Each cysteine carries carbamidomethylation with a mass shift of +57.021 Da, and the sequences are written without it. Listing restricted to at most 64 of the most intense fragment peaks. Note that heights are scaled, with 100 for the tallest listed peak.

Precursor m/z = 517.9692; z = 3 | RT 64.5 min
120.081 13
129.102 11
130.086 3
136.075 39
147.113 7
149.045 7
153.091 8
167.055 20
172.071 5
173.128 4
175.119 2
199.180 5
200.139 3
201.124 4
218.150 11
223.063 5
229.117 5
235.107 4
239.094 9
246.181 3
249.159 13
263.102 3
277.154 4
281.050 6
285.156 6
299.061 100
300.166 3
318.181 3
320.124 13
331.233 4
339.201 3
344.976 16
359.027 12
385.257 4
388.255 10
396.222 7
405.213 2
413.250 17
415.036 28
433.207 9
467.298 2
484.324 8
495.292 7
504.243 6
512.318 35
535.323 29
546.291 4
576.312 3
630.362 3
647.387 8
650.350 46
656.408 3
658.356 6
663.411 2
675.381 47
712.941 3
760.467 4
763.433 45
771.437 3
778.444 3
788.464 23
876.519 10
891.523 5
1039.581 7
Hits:
- KGNLVYIIDFGLAK with an M+1 precursor - probable, 90%
Mods: none | Monoisotopic mass: 1549.8868 Da | Cleavages seen: 11 of 13 | Stretches of unproven order: K1-N3
Matched peaks: 147.113: y1, 218.150: y2, 331.233: y3, 388.255: y4, 535.323: y5, 650.350: y6, 763.433: y7, 876.519: y8, 1039.581: y9, 300.166: b3, 413.250: b4, 512.318: b5, 675.381: b6, 788.464: b7, 129.102: y1-H2O, 130.086: y1-NH3, 200.139: y2-H2O, 201.124: y2-NH3, 396.222: b4-NH3, 495.292: b5-NH3, 658.356: b6-NH3, 771.437: b7-NH3, 385.257: a4, 484.324: a5, 647.387: a6, 760.467: a7, 172.071: internal GN, 229.117: internal ID, 235.107: internal DF-CO, 249.159: internal YI-CO, 263.102: internal DF, 277.154: internal YI, 285.156: internal GNL, 318.181: internal FGL, 320.124: internal DFG, 433.207: internal IDFG, 120.081: immonium F, 136.075: immonium Y

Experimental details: The biological source of the sample is Homo sapiens. Digested with trypsin. Fragmentation was done with HCD.